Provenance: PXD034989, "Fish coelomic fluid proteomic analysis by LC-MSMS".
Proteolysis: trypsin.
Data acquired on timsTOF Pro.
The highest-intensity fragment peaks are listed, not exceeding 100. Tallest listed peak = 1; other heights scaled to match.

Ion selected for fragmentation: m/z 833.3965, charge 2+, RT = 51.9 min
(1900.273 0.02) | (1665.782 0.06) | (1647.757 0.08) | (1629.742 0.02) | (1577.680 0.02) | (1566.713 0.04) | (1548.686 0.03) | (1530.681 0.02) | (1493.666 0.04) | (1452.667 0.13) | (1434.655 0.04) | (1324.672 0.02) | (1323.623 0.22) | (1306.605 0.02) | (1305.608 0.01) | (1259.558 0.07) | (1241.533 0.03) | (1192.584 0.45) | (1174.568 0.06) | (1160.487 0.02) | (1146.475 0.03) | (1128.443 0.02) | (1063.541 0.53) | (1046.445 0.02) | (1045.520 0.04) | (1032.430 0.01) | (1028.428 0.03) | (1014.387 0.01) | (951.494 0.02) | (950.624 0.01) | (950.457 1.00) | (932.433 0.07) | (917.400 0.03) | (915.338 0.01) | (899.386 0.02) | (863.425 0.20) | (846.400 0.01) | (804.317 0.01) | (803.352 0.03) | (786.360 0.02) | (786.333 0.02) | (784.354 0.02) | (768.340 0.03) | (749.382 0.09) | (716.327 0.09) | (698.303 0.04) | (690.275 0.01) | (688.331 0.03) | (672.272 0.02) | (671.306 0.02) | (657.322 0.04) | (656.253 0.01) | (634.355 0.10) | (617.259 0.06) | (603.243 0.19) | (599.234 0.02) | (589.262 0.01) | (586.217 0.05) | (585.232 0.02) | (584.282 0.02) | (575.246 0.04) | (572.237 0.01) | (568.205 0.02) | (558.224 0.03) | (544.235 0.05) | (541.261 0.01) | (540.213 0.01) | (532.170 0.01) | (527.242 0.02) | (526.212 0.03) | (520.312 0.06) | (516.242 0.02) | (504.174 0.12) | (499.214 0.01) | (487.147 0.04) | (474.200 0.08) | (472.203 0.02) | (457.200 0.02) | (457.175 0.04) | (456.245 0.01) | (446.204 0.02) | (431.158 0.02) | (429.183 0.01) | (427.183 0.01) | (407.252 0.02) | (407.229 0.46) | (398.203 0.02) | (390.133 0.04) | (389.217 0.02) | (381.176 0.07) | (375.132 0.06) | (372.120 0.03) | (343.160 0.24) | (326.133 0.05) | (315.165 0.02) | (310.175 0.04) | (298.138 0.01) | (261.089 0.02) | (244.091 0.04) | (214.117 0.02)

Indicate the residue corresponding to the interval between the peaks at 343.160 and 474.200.
A difference of 131.040 is observed; it matches methionine (M), residue mass 131.040.

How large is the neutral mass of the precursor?
Mass (neutral) 1664.778 Da, computed as (m/z − 1.00728) × 2.

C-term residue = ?
Residue: lysine (K).

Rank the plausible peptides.
VNEMEISNDNLPYK [secure, 99%]

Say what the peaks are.
ion	m/z
b2+	214.117
internal NE	244.091
internal EM	261.089
y2+	310.175
a3+	315.165
b3-NH3+	326.133
b3+	343.160
internal EME-H2O	372.120
internal NEM	375.132
y3-H2O+	389.217
internal EME	390.133
y3+	407.229
a4+	446.204
b4-NH3+	457.175
internal NDNL	457.200
b4+	474.200
internal NEME	504.174
y4+	520.312
a5+	575.246
b5-H2O+	585.232
b5-NH3+	586.217
b5+	603.243
y5+	634.355
a6+	688.331
b6+	716.327
y6+	749.382
b7-NH3+	786.333
b7+	803.352
y7-NH3+	846.400
y7+	863.425
b8-H2O+	899.386
b8+	917.400
y8+	950.457
b9+	1032.430
y9+	1063.541
b10+	1146.475
y10-H2O+	1174.568
y10+	1192.584
b11+	1259.558
y11-H2O+	1305.608
y11-NH3+	1306.605
y11+	1323.623
y12-H2O+	1434.655
y12+	1452.667
y13-H2O+	1548.686
y13+	1566.713
parent+	1665.782

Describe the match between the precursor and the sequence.
The error is +4.1 ppm, given a calculated m/z of 833.3931.

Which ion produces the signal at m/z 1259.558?
The peak at m/z 1259.558 comes from b11+, that is, the first 11 residues (VNEMEISNDNL), charge 1+.